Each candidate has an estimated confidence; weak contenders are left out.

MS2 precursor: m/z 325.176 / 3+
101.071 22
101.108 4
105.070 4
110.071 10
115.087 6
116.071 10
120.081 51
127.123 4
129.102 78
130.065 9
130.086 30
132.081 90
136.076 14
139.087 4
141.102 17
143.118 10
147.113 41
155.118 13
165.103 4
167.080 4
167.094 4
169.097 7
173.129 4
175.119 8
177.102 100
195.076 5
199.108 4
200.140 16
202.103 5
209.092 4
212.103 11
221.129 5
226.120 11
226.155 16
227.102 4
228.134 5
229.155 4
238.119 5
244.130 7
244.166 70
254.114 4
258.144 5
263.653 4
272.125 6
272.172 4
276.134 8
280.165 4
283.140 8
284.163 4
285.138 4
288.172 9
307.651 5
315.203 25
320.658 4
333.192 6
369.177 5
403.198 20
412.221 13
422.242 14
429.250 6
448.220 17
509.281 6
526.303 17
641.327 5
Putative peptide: [+57.0215]-FKDPNAPK
Reliability: 0.75
Lower-ranked matches: n/a
Explained peaks:
ion	m/z
a1	177.102
y1-18	129.102
y2	244.166
imm. F	120.081
y1	147.113
y1-17	130.086
y3	315.203
internal-AP-28	141.102
y5	526.303
b3	448.220
y2-18	226.155
y4-17	412.221
internal-PN	212.103
internal-PNA	283.140
internal-KD	244.130
internal-AP	169.097
b2	333.192
y4	429.250
y6	641.327
y5^2+	263.653
imm. K	101.108

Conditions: Sampled organism(s): Homo sapiens. Conditions of this sample: material: skin stratum corneum (tape strip); clinical group: actinic keratosis lesion. The protein sample was treated with trypsin for digestion. Instrument: Q Exactive; fragmentation: HCD.